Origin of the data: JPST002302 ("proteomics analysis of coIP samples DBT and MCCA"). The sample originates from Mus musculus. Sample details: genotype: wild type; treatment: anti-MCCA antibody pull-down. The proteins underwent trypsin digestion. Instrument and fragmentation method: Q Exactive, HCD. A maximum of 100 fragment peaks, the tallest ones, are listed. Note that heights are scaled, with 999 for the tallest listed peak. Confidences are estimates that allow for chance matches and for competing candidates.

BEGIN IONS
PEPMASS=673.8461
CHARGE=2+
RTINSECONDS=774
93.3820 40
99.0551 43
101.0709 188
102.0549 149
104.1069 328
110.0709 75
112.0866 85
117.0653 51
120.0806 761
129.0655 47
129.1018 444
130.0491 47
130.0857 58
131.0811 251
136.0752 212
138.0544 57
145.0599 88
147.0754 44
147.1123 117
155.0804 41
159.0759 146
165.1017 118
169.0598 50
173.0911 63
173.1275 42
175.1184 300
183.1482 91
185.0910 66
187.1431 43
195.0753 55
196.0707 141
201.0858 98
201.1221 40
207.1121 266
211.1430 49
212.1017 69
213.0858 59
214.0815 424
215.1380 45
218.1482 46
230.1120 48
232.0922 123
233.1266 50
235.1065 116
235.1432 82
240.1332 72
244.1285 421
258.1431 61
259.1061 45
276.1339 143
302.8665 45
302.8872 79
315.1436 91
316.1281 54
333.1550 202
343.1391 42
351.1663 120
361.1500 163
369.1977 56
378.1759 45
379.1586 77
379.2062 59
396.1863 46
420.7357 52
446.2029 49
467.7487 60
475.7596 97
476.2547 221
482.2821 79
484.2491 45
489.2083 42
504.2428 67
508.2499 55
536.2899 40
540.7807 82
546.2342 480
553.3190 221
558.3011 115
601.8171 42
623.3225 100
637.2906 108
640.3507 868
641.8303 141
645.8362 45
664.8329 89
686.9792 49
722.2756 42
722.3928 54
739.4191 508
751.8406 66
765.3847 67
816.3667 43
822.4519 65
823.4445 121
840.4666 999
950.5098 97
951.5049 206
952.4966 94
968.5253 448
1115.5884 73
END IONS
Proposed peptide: GSSFQTVSALH(cam)R
Probability: 90%
Molecular formula: C57H91N19O19
Theoretical neutral mass: 1345.6739 Da
Bonds covered: 10 of 11
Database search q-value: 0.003
Order taken from the database: G1-S2
What each peak is: 101.0709: imm Q, 110.0709: imm H, 112.0866: imm R-NH3, 117.0653: a(2), 120.0806: imm F, 131.0811: internal SA-CO, 145.0599: b(2), 159.0759: internal SA, 173.1275: internal TV-CO, 175.1184: y(1), 201.1221: internal TV, 207.1121: internal SF-CO, 212.1017: internal QT-H2O, 214.0815: b(3)-H2O, 230.1120: internal QT, 232.0922: b(3), 235.1065: internal SF, 240.1332: internal VSA-H2O, 258.1431: internal VSA, 276.1339: internal FQ, 351.1663: a(4), 361.1500: b(4)-H2O, 369.1977: y(2), 379.1586: b(4), 379.2062: internal ALH(cam), 420.7357: y(7)²⁺, 475.7596: y(8)-H2O²⁺, 476.2547: y(8)-NH3²⁺, 482.2821: y(3), 489.2083: b(5)-H2O, 536.2899: y(4)-NH3, 553.3190: y(4), 558.3011: y(9)²⁺, 601.8171: y(10)²⁺, 623.3225: y(5)-NH3, 640.3507: y(5), 664.8329: prec-H2O²⁺, 722.3928: y(6)-NH3, 739.4191: y(6), 822.4519: y(7)-H2O, 823.4445: y(7)-NH3, 840.4666: y(7), 950.5098: y(8)-H2O, 951.5049: y(8)-NH3, 968.5253: y(8), 1115.5884: y(9)